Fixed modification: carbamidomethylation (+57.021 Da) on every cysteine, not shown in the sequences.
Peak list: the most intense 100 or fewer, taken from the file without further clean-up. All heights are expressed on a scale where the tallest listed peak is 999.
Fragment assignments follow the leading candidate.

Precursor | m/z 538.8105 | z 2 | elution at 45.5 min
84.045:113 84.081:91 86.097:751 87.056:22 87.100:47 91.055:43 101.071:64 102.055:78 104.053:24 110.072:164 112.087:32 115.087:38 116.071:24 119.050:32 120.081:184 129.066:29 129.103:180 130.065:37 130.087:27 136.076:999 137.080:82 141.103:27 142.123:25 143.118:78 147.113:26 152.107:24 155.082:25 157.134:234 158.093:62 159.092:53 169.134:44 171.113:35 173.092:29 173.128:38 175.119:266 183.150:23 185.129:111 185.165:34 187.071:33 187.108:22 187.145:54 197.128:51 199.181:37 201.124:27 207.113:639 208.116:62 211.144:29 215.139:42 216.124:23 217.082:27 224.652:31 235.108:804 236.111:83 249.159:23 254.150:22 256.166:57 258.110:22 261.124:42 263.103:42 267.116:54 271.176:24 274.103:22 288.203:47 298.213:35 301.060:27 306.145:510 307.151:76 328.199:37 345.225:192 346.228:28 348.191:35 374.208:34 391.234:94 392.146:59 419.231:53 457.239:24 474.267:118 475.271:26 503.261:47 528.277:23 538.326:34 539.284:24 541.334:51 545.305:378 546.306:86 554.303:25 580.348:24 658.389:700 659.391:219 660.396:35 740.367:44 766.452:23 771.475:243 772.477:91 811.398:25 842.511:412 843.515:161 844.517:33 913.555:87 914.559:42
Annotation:
* 84.045 = immonium E-H2O
* 86.097 = immonium L/I
* 87.100 = immonium L/I M+1
* 102.055 = immonium E
* 112.087 = immonium R-NH3
* 136.076 = immonium Y
* 137.080 = immonium Y M+1
* 143.118 = internal-GL-CO
* 157.134 = internal-AI-CO
* 158.093 = y(1)-NH3
* 171.113 = internal-GL
* 175.119 = y(1)
* 185.129 = internal-AI
* 187.071 = internal-EG
* 207.113 = a(2)
* 208.116 = a(2) M+1
* 235.108 = b(2)
* 236.111 = b(2) M+1
* 256.166 = internal-AAI
* 258.110 = internal-AEG
* 271.176 = y(2)-NH3
* 288.203 = y(2)
* 298.213 = internal-AIL
* 306.145 = b(3)
* 307.151 = b(3) M+1
* 328.199 = y(3)-NH3
* 345.225 = y(3)
* 346.228 = y(3) M+1
* 391.234 = a(4)
* 419.231 = b(4)
* 457.239 = y(4)-NH3
* 474.267 = y(4)
* 475.271 = y(4) M+1
* 528.277 = y(5)-NH3
* 545.305 = y(5)
* 546.306 = y(5) M+1
* 658.389 = y(6)
* 659.391 = y(6) M+1
* 660.396 = y(6) M+2
* 771.475 = y(7)
* 772.477 = y(7) M+1
* 842.511 = y(8)
* 843.515 = y(8) M+1
* 844.517 = y(8) M+2
* 913.555 = y(9)
* 914.559 = y(9) M+1
Leading candidate: YAAILAEGLR - 99%
Modified residues: none
Elemental formula: C49H81N13O14
Monoisotopic mass: 1075.6026 Da
Precursor error: +3.6 ppm
From protein: Glycine dehydrogenase (decarboxylating) (gcvP, A0ABY6I1X6)
Neutral mass: 1075.606 Da

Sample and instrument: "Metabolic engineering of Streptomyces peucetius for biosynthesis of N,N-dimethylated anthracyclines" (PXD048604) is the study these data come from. The sample was obtained from Streptomyces peucetius subsp. caesius. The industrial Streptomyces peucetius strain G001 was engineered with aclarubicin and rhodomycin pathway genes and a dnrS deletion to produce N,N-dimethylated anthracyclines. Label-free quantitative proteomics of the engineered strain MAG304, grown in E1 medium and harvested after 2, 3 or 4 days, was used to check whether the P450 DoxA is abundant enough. Protein digestion was performed with trypsin. MS2 spectra: HCD, acquired on Q Exactive HF.